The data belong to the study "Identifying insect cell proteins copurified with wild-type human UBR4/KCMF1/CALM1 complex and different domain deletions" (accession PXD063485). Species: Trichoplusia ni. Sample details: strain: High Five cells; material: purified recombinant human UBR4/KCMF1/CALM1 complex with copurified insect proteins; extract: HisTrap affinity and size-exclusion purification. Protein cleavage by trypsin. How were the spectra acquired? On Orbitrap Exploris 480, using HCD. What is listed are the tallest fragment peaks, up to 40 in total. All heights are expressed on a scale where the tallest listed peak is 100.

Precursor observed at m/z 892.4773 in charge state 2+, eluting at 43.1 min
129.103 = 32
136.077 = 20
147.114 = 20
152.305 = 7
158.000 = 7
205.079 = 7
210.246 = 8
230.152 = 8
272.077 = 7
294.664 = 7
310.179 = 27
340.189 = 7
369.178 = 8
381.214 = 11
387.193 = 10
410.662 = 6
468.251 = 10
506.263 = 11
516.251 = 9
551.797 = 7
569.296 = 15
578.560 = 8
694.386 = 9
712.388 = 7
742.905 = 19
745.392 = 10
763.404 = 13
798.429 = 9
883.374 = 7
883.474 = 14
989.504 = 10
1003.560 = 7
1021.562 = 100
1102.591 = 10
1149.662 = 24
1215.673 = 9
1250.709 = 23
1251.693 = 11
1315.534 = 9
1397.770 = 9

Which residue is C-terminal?
It is lysine (K).

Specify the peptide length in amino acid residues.
It has 16 residues.

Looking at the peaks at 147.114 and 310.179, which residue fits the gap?
That is a gap of 163.065, so it matches tyrosine (Y) (residue mass 163.063).

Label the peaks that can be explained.
147.11 y1; 310.18 y2; 381.21 y3; 468.25 y4; 569.30 y5; 1021.56 y9; 1149.66 y10; 1250.71 y11; 1397.77 y12; 742.91 y13^2+; 387.19 b4; 763.40 b7; 989.50 b9; 1102.59 b10; 551.80 b10^2+; 1215.67 b11; 129.10 y1-18; 1003.56 y9-18; 798.43 y14-18^2+; 369.18 b4-18; 516.25 b5-18; 745.39 b7-18; 883.47 precursor-18^2+; 230.15 internal-TK; 340.19 internal-PEI; 136.08 immonium Y

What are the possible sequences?
LGESFTKPEIITSAYK
Match confidence: very strong